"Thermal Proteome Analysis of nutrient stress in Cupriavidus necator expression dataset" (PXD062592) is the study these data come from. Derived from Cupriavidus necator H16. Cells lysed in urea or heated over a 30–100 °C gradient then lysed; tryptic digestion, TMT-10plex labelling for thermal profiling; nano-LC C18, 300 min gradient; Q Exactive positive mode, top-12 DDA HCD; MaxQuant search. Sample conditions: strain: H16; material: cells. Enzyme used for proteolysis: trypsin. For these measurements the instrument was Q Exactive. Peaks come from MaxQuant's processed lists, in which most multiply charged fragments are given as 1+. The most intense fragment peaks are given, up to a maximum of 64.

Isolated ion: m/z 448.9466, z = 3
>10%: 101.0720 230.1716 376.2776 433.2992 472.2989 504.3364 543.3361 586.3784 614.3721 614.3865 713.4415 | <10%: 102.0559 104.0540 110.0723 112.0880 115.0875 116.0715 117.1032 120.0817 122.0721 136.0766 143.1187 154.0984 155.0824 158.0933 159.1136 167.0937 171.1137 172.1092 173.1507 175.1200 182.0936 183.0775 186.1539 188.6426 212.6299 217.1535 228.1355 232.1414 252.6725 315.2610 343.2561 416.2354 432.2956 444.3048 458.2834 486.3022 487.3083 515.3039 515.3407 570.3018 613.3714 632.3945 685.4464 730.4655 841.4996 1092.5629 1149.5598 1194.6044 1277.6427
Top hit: (tmt)-IEAAVQAGK(tmt), 99%
PTMs: a TMT 6/10/11-plex tag on the N-terminus and a TMT 6/10/11-plex tag on K9; Molecular formula: C54[13C]8H107N13[15N]2O17; Intensity explained: 83%; Cleavages seen: 8 of 8; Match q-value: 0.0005; Protein: Nitrous-oxide reductase (nosZ, Q59105); Order not shown by the fragments: none
Peak annotations: 101.0720 -> immonium Q | 102.0559 -> immonium E | 143.1187 -> int(AV-CO) | 171.1137 -> int(AV) | 188.6426 -> y1++ | 217.1535 -> y2++ | 228.1355 -> int(VQ) | 230.1716 -> cleaved tag | 252.6725 -> y3++ | 315.2610 -> a1 | 343.2561 -> b1 | 376.2776 -> y1 | 433.2992 -> y2 | 444.3048 -> a2 | 472.2989 -> b2 | 487.3083 -> y3-NH3 | 504.3364 -> y3 | 515.3407 -> a3 | 543.3361 -> b3 | 586.3784 -> a4 | 614.3721 -> b4 | 614.3865 -> y4-H2O | 632.3945 -> y4 | 685.4464 -> a5 | 713.4415 -> b5 | 841.4996 -> b6